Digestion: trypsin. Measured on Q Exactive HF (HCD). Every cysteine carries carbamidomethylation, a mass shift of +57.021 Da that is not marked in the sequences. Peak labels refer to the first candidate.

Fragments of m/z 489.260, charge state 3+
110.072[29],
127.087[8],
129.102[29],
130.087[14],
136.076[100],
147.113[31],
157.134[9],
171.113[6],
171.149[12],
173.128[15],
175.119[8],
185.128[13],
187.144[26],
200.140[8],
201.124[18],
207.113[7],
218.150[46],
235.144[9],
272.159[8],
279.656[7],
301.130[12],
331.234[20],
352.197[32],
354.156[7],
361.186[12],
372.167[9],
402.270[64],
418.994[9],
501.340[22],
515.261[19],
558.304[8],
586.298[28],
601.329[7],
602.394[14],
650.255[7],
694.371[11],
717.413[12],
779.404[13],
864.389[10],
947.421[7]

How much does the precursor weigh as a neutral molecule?
1464.758 Da; that is (m/z − 1.00728) times 3.

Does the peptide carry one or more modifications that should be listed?
Nope.

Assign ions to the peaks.
147.113 is y1 | 218.150 is y2 | 331.234 is y3 | 402.270 is y4 | 501.340 is y5 | 717.413 is y7 | 352.197 is b3 | 515.261 is b4 | 586.298 is b5 | 864.389 is b7 | 129.102 is y1-H2O | 130.087 is y1-NH3 | 200.140 is y2-H2O | 201.124 is y2-NH3 | 947.421 is b8-H2O | 187.144 is a2 | 558.304 is a5 | 157.134 is AL-CO internal | 171.113 is VA internal | 185.128 is AL internal | 272.159 is TVA internal | 301.130 is HY internal | 372.167 is HYA internal | 110.072 is immonium H | 136.076 is immonium Y

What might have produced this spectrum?
TIHYAYDTVALAK - 0.99

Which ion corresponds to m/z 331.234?
At m/z 331.234: y3, corresponding to the last 3 residues (LAK), charge 1+.